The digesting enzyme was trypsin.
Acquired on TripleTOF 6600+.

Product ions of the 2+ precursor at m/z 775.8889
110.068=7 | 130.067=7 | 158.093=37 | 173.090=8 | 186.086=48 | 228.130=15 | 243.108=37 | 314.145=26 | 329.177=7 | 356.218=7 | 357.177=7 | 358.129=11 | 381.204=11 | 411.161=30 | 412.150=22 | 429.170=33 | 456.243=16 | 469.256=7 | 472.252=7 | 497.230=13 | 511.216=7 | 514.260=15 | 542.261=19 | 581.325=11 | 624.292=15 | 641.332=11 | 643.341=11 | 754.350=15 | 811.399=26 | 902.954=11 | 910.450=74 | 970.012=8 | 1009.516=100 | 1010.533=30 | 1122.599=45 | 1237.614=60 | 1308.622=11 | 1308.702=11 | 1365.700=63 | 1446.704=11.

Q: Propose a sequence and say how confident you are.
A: NAGADIVVDDLSSFK
Confidence in the match: near certain
Competing matches: none

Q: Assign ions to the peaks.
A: 581.325 (y_5) | 910.450 (y_8) | 1009.516 (y_9) | 1122.599 (y_10) | 1237.614 (y_11) | 1365.700 (y_13) | 186.086 (b_2) | 243.108 (b_3) | 314.145 (b_4) | 429.170 (b_5) | 542.261 (b_6) | 641.332 (b_7) | 411.161 (b_5-H2O) | 412.150 (b_5-NH3) | 624.292 (b_7-NH3) | 158.093 (a_2) | 514.260 (a_6) | 357.177 (int. GADI)

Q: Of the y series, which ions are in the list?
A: y5, y8, y9, y10, y11 and y13.

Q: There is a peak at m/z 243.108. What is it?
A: mz=243.108; ion=b_3; description=the first 3 residues (NAG), charge 1+